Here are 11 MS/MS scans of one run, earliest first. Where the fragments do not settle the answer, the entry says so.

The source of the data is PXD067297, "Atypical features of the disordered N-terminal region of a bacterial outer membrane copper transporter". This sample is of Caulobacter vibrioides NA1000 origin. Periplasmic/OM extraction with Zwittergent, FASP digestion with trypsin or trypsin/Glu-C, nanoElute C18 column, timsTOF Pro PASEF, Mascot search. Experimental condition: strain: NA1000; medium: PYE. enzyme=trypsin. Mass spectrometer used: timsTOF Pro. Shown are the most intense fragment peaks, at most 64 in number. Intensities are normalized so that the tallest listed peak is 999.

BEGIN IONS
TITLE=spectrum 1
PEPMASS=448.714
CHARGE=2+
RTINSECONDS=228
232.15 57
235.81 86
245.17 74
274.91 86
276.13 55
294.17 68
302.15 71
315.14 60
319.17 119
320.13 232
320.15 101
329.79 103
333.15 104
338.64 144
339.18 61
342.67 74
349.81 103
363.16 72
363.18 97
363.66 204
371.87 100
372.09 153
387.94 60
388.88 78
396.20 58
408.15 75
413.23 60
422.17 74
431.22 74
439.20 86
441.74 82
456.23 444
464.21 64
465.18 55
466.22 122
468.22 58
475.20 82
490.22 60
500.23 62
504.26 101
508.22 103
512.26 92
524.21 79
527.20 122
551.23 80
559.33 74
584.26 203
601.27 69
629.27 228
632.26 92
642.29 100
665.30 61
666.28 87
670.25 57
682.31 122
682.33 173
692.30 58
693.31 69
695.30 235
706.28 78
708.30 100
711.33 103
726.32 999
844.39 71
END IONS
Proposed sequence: unidentified
Measured neutral mass: 895.413 Da

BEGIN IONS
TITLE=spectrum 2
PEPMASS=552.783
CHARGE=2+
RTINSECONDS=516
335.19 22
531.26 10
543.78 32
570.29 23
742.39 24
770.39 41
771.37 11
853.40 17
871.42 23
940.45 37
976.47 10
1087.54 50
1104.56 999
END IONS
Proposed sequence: unassigned
Measured neutral mass: 1103.551 Da

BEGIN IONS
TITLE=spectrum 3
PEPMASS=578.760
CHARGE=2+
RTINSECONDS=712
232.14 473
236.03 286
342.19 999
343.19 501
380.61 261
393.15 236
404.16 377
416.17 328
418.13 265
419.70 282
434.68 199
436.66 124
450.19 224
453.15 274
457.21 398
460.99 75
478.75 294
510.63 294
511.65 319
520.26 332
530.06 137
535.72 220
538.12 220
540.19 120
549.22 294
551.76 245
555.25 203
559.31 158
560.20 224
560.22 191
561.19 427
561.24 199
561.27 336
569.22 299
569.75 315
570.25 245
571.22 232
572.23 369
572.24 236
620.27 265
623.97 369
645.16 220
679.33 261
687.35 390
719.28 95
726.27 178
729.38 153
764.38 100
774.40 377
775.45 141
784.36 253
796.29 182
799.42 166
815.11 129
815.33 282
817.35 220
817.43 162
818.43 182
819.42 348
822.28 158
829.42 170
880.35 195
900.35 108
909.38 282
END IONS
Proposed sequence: unknown
Measured neutral mass: 1155.505 Da

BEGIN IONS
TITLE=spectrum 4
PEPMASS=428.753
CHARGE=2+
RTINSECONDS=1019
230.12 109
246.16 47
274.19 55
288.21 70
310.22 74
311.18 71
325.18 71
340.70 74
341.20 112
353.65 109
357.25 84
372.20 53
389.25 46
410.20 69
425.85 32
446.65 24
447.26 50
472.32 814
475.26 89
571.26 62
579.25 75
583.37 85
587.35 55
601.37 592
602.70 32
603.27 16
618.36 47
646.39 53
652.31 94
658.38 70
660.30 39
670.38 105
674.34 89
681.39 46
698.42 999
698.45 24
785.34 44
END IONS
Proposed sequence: SAPEVVVR [30%]
Measured neutral mass: 855.491 Da
Assigned peaks:
y2	274.19
y6-NH3^2+	341.20
y4	472.32
y5-H2O	583.37
y5	601.37
y6-NH3	681.39
y6	698.42

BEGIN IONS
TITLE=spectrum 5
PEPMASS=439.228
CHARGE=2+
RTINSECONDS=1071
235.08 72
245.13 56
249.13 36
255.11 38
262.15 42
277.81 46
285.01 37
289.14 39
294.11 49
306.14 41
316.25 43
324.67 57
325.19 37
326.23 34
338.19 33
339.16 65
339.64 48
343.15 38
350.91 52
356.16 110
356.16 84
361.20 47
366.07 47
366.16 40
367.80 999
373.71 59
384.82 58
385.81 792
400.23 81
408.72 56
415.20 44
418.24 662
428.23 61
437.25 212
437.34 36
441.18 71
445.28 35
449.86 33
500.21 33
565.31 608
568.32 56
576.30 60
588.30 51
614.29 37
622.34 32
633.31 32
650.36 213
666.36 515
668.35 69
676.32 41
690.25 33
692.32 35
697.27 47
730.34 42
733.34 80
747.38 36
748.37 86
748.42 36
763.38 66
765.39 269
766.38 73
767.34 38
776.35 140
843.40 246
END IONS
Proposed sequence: NPTFGVSR [75%]
Measured neutral mass: 876.441 Da
Assigned peaks:
y2-NH3	245.13
y2	262.15
internal-TFG	306.14
y6-H2O^2+	324.67
y4-H2O	400.23
y4	418.24
b5-NH3	500.21
y5	565.31
y6	666.36

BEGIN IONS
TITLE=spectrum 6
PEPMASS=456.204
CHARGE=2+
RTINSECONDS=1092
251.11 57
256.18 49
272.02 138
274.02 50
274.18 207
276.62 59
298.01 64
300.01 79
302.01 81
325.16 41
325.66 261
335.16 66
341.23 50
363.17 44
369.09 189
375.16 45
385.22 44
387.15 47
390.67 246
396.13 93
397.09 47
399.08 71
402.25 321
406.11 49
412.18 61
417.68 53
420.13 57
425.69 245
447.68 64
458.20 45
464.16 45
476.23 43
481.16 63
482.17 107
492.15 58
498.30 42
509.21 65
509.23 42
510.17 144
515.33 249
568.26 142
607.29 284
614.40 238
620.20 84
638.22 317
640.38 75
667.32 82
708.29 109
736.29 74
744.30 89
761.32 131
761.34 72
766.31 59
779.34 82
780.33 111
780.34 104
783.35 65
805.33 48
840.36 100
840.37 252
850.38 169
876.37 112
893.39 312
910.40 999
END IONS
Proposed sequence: no confident match
Measured neutral mass: 910.393 Da

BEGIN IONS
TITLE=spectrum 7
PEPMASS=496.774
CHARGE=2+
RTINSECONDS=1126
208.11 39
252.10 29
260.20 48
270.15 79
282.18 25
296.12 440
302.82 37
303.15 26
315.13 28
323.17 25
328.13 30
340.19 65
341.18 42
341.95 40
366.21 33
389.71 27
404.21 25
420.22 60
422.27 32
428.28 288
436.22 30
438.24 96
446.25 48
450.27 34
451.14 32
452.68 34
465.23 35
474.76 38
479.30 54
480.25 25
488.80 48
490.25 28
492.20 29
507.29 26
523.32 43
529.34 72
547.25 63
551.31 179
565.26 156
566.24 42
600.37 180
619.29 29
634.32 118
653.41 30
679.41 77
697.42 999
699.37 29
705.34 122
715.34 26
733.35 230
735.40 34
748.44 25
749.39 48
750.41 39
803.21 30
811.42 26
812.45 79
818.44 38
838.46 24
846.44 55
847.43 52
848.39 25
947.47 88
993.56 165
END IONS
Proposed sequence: none found
Measured neutral mass: 991.533 Da

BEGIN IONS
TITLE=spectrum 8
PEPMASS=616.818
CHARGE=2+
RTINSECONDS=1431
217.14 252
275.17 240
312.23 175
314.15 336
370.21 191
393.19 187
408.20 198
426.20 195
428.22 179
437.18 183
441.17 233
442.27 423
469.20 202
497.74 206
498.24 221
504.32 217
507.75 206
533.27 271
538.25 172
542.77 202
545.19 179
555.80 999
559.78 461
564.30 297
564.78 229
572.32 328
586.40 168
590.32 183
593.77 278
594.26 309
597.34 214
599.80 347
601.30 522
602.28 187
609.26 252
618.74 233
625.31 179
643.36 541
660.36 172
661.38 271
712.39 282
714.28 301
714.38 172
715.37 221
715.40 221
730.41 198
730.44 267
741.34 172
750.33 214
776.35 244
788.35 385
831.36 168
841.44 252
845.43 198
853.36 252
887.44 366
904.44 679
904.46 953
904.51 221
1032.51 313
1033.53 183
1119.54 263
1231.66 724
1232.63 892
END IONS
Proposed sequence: unassigned
Measured neutral mass: 1231.621 Da

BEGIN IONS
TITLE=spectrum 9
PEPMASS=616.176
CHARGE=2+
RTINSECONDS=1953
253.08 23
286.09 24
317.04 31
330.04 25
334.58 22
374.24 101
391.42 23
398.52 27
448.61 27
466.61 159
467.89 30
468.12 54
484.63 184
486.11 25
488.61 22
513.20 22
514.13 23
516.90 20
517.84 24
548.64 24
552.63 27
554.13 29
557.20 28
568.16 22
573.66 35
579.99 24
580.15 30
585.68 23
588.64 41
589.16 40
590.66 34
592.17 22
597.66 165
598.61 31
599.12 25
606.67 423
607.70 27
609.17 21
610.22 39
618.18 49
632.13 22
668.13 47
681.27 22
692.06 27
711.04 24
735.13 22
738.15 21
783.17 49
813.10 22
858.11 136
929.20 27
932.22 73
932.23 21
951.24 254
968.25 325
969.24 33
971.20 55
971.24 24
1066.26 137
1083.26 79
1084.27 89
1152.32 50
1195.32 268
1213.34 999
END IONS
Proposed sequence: no peptide assigned
Measured neutral mass: 1230.337 Da

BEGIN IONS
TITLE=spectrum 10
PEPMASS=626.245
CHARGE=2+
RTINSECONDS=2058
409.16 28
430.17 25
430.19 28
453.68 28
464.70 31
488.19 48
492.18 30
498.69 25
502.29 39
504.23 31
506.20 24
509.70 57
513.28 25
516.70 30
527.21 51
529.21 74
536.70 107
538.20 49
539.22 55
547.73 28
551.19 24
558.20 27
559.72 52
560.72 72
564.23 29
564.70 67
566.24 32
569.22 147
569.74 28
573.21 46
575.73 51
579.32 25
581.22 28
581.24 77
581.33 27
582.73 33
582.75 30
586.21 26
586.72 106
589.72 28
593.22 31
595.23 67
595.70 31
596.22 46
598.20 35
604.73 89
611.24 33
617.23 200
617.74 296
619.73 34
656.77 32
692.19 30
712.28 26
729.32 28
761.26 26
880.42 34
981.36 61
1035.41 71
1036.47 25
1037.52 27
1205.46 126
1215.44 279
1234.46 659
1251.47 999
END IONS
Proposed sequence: no reliable match
Measured neutral mass: 1250.475 Da

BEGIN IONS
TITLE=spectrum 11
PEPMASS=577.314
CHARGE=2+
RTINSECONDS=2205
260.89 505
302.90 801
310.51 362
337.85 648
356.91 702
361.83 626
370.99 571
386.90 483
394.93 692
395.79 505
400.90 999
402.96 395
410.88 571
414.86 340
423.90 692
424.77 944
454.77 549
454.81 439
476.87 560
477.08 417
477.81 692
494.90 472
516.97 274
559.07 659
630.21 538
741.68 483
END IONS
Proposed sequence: none found
Measured neutral mass: 1152.613 Da